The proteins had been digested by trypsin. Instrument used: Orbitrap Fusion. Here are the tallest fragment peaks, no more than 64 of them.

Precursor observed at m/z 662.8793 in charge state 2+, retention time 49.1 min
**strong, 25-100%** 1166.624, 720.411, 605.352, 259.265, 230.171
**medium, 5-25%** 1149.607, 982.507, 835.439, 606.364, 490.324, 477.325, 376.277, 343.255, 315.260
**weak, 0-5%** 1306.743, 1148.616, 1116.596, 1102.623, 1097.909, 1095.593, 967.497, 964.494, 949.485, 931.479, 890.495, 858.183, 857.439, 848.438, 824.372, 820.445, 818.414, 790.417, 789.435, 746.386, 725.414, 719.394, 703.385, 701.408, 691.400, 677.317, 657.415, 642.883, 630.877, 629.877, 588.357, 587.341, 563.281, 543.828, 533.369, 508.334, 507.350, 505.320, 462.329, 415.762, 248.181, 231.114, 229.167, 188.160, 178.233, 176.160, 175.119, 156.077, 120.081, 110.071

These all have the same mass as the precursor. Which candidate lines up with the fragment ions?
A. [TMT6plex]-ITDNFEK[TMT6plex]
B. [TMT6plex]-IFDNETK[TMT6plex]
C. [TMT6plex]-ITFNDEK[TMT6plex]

B; [TMT6plex]-IFDNETK[TMT6plex]. Ion types: b and y; matched: 6 for A, 12 for B and 6 for C.

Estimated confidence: 99%
Peak annotations:
intact tag 230.17
y4 720.41
b3 605.35
y6 982.51
y5 835.44
b1 343.26
a1 315.26
y1 376.28
y3 606.36
y2 477.33
b2 490.32
b4 719.39
b5 848.44
F immonium 120.08
a2 462.33
y4-NH3 703.39
a5 820.45
b6 949.49
y3-H2O 588.36
y6-H2O 964.49
y5-NH3 818.41
b6-H2O 931.48
b3-H2O 587.34
a4 691.40